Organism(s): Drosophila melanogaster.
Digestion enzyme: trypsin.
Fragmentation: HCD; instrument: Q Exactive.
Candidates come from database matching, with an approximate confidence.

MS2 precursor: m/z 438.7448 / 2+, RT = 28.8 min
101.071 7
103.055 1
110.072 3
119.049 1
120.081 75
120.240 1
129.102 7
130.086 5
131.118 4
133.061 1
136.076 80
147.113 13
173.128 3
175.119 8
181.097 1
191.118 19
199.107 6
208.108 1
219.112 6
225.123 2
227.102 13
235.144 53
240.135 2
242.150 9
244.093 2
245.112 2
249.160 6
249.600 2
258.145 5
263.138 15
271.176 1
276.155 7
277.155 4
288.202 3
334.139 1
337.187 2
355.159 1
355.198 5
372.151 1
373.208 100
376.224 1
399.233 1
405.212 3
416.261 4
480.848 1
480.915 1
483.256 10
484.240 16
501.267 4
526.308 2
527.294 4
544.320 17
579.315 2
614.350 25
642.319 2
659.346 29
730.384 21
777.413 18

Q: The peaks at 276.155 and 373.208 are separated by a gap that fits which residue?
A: Measured gap 97.053 versus residue mass 97.053: a match to proline (P).

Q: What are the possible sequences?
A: VYLQPEK (very strong)

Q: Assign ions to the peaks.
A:
mz,ion
147.11,y(1) +K
276.16,y(2) +E
373.21,y(3) +P
501.27,y(4) +Q
614.35,y(5) +L
777.41,y(6) +Y
263.14,b(2) +VY
376.22,b(3) +L
730.38,b(6) +QPE
129.10,y(1)-H2O
130.09,y(1)-NH3
258.15,y(2)-H2O
355.20,y(3)-H2O
483.26,y(4)-H2O
484.24,y(4)-NH3
235.14,a(2)
199.11,int PE-CO
227.10,int PE
242.15,int LQ
249.16,int YL-CO
277.16,int YL
355.16,int QPE
405.21,int YLQ
101.07,Q immonium
136.08,Y immonium

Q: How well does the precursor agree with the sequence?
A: With a calculated m/z of 438.7449, the error comes to -0.3 ppm.

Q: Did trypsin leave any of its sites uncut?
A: Missed cleavages: none.

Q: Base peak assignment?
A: m/z 373.208 = y(3); the last 3 residues (PEK), charge 1+.